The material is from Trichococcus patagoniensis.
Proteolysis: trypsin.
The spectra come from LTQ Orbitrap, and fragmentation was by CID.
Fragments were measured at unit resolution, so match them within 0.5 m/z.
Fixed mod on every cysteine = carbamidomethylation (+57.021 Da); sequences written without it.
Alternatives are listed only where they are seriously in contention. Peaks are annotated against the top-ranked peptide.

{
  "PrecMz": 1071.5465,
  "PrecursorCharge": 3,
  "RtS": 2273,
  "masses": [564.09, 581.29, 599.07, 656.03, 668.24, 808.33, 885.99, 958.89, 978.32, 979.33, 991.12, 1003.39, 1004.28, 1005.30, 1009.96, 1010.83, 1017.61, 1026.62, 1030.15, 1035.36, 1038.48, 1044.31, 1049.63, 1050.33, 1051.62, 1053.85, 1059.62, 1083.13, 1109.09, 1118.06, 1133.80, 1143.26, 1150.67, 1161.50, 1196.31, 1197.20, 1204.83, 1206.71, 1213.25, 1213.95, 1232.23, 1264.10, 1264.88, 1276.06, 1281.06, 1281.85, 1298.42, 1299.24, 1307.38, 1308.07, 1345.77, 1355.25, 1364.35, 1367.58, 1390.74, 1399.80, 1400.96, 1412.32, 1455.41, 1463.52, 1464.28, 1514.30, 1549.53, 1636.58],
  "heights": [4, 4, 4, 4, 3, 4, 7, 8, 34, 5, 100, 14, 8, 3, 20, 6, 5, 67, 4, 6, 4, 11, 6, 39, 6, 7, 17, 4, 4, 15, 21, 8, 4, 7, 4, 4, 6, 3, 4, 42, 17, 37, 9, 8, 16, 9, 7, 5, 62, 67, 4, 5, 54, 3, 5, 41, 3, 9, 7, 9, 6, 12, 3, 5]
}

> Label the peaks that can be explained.
m/z 808.33: y7
m/z 978.32: y9 +GL
m/z 1206.71: y11 +ID
m/z 885.99: y16²⁺
m/z 991.12: y18²⁺ +PL
m/z 1026.62: y19²⁺ +A
m/z 1083.13: y20²⁺ +L
m/z 1133.80: y21²⁺ +T
m/z 1213.95: y22²⁺ +C
m/z 1264.10: y23²⁺ +T
m/z 1308.07: y24²⁺ +S
m/z 1364.35: y25²⁺ +L
m/z 1399.80: y26²⁺ +A
m/z 1463.52: y27²⁺ +Q
m/z 1514.30: y28²⁺ +T
m/z 1009.96: y28³⁺
m/z 1161.50: b11
m/z 1118.06: b21²⁺
m/z 1412.32: b27²⁺
m/z 668.24: b7-H2O
m/z 979.33: y9 iso1

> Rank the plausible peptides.
GQTQALSTCTLAPLGEHQIIDGLGM[Oxidation]VDSKR
Confidence: 0.99

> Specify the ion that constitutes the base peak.
The peak at m/z 991.12 is assigned to y18²⁺, which represents the last 18 residues (PLGEHQIIDGLGMVDSKR), charge 2+.

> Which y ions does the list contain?
y7, y9, y11, y16, y18, y19, y20, y21, y22, y23, y24, y25, y26, y27 and y28.

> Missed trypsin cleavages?
The sequence shows 1: after K29.